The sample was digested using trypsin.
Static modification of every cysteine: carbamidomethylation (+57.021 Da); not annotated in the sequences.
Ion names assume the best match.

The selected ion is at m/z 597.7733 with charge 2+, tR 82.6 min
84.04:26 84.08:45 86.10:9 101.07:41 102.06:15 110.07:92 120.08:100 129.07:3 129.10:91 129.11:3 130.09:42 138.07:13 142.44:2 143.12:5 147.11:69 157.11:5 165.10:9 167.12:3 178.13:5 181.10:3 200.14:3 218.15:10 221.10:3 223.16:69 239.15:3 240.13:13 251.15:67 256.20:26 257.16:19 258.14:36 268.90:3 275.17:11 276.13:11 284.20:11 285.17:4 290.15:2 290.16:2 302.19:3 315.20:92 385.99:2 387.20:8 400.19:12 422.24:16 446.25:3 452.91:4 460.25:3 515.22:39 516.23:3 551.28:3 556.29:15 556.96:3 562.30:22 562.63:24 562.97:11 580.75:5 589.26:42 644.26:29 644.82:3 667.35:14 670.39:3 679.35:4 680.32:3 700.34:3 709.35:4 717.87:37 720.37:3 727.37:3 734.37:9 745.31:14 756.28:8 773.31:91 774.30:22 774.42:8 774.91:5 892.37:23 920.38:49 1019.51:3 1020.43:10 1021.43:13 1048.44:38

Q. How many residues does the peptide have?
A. Residue count: 9.

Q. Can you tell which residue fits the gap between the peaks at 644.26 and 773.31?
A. They sit 129.05 apart, and that matches glutamate (E) (residue mass 129.04).

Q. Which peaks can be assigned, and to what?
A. y1+ +K 147.11 | y2+ +Q 275.17 | y3+ +F 422.24 | y4+ +E 551.28 | y5+ +E 680.32 | b2+ +RQ 285.17 | b3+ +D 400.19 | b4+ +D 515.22 | b5+ +E 644.26 | b6+ +E 773.31 | b7+ +F 920.38 | b8+ +Q 1048.44 | y1-H2O+ 129.10 | y1-NH3+ 130.09 | y2-H2O+ 257.16 | y2-NH3+ 258.14 | y7-H2O+ 892.37 | y8-H2O+ 1020.43 | b6-NH3+ 756.28 | a1+ 129.11 | a6+ 745.31 | p-NH3++ 589.26 | FQ internal 276.13 | immonium E-H2O 84.04 | immonium K-NH3 84.08 | immonium Q 101.07 | immonium E 102.06 | immonium F 120.08

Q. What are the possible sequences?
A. RQDDEEFQK
How sure: very high
Other contenders: nothing close

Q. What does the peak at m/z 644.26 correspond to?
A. The annotation at m/z 644.26 is b5+, which stands for the first 5 residues (RQDDE), charge 1+.